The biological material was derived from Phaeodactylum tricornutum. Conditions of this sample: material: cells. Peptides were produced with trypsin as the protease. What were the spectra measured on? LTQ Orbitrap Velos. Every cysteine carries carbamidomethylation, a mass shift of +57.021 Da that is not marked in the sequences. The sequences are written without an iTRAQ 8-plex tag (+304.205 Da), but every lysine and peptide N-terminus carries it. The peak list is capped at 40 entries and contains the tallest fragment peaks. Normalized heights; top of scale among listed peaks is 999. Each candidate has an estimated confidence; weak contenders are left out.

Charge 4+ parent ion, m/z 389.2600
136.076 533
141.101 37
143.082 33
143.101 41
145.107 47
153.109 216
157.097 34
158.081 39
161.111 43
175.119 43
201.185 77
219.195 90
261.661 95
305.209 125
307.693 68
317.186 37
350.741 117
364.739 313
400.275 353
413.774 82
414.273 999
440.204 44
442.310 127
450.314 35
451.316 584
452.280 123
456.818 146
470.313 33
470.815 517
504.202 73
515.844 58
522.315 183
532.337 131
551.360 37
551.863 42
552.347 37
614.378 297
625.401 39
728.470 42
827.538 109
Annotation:
414.273,b5^2
451.316,y1
136.076,immonium Y
470.815,b6^2
364.739,b4^2
614.378,y2
827.538,b5
413.774,y4^2
307.693,y2^2
728.470,b4
552.347,b7^2
470.313,y5^2
Matches:
* RGPLVIYK	very likely
PTMs: only the fixed ones
Precursor mass error: +12.5 ppm
Share of listed intensity explained: 59%
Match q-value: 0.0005
Observed mass: 1553.011 Da